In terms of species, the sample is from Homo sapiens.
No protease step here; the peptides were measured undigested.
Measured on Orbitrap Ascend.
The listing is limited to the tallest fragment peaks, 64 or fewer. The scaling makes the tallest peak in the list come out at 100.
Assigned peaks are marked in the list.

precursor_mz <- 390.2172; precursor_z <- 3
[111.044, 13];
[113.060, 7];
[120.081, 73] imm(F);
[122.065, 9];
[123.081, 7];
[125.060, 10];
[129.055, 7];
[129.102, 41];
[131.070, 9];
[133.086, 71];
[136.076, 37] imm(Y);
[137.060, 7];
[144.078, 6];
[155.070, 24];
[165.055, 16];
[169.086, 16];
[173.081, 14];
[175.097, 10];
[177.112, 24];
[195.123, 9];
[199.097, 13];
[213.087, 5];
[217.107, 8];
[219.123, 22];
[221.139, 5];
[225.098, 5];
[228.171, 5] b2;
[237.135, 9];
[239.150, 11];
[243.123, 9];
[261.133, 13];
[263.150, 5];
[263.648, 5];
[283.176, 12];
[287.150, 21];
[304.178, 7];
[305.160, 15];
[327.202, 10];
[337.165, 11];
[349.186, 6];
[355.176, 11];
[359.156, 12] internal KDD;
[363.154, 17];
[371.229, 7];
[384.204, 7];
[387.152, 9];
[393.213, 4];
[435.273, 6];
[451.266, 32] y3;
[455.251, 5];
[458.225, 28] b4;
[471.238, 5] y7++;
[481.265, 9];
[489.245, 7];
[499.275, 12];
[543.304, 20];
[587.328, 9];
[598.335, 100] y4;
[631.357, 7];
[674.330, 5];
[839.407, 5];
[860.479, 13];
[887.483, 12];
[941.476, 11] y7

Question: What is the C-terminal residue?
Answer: The residue is tyrosine (Y).

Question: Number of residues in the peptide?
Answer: It has 9 residues.

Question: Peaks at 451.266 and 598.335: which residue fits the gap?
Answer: The peaks are 147.069 apart, matching phenylalanine (F) with residue mass 147.068.

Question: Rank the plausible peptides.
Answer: VKDDIFRIY - firm

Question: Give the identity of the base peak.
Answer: The peak at m/z 598.335 is the ion y4, which here means the last 4 residues (FRIY), charge 1+.

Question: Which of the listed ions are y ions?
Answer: y3, y4 and y7.

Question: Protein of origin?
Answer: Sequestosome-1 (SQSTM1, Q13501), residues 90 to 98.

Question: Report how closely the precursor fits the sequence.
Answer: The calculated value is m/z 390.2169, and the resulting error is +0.8 ppm.